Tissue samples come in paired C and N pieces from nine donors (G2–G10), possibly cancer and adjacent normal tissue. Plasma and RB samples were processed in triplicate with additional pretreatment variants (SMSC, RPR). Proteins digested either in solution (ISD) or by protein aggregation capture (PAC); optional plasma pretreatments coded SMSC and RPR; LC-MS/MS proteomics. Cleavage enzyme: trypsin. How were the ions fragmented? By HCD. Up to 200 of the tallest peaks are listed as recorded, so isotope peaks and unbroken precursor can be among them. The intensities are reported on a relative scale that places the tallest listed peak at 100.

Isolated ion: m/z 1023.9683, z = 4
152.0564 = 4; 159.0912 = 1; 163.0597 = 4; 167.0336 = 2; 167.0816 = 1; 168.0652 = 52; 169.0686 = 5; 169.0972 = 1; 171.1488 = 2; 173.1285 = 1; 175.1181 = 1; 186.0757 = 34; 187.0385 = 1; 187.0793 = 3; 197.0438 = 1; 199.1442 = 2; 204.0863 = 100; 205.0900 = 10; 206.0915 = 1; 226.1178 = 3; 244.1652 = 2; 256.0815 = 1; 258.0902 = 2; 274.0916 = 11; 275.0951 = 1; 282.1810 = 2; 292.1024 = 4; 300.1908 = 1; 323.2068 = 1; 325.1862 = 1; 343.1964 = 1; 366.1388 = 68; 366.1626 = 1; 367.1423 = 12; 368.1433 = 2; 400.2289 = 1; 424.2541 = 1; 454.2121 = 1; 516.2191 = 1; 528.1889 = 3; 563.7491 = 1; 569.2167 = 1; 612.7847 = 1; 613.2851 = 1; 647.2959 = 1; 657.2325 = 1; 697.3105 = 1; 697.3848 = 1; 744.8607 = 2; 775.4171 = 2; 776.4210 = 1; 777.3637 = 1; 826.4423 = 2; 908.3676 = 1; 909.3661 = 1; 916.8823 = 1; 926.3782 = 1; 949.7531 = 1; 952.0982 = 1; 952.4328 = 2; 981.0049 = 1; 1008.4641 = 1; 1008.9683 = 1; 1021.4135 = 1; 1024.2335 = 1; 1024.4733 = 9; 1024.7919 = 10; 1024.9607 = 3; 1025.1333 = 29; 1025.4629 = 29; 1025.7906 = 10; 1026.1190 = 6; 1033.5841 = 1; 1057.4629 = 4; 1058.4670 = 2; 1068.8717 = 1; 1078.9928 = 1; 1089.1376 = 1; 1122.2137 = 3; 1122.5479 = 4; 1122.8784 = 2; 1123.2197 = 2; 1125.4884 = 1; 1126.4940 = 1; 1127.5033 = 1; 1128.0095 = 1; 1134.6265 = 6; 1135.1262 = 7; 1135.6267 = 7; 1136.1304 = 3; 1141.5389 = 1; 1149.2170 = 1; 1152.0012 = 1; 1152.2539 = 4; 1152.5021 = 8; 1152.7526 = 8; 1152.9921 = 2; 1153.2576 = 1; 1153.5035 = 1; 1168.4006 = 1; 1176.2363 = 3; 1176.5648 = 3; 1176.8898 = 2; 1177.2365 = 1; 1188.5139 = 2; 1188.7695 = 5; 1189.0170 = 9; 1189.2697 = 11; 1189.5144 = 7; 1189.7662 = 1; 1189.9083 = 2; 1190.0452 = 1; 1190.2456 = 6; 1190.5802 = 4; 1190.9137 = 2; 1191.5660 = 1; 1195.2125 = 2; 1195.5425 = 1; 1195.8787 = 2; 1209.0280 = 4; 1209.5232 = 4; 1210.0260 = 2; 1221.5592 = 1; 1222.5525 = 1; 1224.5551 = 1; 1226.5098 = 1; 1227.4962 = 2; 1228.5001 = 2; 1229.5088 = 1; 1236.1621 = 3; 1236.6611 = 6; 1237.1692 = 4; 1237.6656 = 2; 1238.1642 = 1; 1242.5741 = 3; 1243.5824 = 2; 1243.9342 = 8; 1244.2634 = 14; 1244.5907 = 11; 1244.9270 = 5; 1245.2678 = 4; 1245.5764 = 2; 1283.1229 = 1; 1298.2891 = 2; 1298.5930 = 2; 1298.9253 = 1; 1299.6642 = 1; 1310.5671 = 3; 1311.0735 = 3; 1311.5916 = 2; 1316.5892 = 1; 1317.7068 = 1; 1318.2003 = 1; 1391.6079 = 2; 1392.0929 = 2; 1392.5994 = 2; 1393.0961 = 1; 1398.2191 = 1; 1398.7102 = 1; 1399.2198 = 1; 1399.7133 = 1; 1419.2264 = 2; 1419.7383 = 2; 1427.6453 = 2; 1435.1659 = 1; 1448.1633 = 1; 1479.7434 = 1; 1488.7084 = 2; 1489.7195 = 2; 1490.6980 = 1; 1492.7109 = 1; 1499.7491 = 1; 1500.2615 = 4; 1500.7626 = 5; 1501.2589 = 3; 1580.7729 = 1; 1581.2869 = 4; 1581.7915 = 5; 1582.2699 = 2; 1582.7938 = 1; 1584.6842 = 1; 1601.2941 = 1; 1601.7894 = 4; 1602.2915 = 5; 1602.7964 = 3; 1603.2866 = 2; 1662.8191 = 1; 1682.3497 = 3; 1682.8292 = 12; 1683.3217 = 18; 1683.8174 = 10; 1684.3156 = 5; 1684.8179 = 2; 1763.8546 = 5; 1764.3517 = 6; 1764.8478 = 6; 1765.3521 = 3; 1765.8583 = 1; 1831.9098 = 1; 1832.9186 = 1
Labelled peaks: -
Peptide: no confident match